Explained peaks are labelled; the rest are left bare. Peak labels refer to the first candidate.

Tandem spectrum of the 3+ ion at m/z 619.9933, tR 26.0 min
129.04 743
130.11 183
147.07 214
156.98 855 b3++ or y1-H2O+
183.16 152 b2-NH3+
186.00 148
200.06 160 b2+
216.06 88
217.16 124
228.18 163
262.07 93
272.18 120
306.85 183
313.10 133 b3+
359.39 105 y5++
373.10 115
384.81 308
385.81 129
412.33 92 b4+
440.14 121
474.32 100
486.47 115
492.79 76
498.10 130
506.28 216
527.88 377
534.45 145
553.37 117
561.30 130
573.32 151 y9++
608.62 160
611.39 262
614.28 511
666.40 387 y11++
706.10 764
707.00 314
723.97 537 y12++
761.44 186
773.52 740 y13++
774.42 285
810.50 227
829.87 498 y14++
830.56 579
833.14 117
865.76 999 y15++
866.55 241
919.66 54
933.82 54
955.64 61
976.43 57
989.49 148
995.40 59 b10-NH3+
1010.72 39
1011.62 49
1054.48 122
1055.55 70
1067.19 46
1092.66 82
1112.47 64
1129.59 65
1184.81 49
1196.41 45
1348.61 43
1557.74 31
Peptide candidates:
1. KAIVDSVAVEEQERER | confident, 99%
Chemical formula: C77H132N24O29; Error: -0.6 ppm; Bond coverage: 7 of 15; Species: Mus musculus; Precursor neutral mass: 1856.958 Da

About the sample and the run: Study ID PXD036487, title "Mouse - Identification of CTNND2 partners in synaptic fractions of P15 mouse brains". The sample comes from Mus musculus. Sample conditions: strain: Swiss; material: brain synaptic membrane fraction; time: postnatal day 15. Digestion enzyme: trypsin. Which instrument and fragmentation? Orbitrap Fusion and HCD. Fragments were measured at unit resolution, so match them within 0.5 m/z.